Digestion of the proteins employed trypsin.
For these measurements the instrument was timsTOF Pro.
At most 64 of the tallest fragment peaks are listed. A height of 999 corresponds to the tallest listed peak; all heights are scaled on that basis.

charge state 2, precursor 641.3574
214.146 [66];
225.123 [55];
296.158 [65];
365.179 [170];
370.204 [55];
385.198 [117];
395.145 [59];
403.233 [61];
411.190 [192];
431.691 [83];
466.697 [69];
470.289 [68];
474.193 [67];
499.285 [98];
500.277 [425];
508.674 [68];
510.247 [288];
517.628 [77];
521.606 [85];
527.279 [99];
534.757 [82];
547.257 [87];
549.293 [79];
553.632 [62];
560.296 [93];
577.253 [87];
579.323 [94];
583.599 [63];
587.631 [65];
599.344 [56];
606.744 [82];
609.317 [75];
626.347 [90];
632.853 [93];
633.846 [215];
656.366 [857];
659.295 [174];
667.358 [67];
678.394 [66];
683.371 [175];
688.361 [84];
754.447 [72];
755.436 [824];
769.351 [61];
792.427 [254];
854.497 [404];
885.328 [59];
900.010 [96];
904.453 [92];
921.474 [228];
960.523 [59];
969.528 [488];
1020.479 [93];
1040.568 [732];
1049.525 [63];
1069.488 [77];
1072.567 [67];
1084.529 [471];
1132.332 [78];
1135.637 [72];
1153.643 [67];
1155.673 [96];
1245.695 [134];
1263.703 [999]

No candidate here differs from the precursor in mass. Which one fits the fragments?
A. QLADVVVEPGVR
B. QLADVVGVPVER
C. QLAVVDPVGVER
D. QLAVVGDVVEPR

Option B: QLADVVGVPVER. Number of matched b and y ions: 8 for A, 12 for B, 6 for C and 6 for D.

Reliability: confident
Assigned peaks:
y6	656.366
y7	755.436
y10	1040.568
y9	969.528
y4	500.277
y8	854.497
b5-NH3	510.247
b4-NH3	411.190
b7	683.371
b5	527.279
a5	499.285
p-NH3^2	632.853
b6	626.347
b6-NH3	609.317
y11-H2O	1135.637
y11	1153.643
b3-NH3	296.158
y3	403.233
y5	599.344
b2-NH3	225.123